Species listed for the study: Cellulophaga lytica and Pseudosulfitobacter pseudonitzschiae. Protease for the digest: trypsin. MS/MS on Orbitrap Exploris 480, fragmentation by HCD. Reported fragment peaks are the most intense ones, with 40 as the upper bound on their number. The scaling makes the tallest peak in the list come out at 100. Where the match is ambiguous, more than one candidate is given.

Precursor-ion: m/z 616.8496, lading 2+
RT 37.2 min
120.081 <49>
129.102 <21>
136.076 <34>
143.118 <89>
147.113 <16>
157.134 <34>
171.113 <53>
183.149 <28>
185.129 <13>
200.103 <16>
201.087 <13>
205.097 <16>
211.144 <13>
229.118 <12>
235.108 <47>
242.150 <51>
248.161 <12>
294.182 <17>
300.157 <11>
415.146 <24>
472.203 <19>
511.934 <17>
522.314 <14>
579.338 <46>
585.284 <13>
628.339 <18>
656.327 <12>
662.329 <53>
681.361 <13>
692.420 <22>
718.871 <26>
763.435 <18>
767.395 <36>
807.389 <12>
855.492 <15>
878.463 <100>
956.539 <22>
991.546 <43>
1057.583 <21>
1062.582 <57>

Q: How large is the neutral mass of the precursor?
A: 1231.685 Da, found by subtracting 1.00728 from the m/z and multiplying the difference by 2.

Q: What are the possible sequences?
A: {"GIAIDENLIFK": "99%"}

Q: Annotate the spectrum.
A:
- 120.081: immonium F
- 129.102: y1-H2O
- 143.118: a2
- 147.113: y1
- 157.134: IA-CO internal
- 171.113: b2
- 185.129: IA internal
- 229.118: ID internal
- 242.150: b3
- 294.182: y2
- 300.157: AID internal
- 472.203: IDEN internal
- 579.338: y10-H2O++
- 763.435: y6
- 878.463: y7
- 991.546: y8
- 1062.582: y9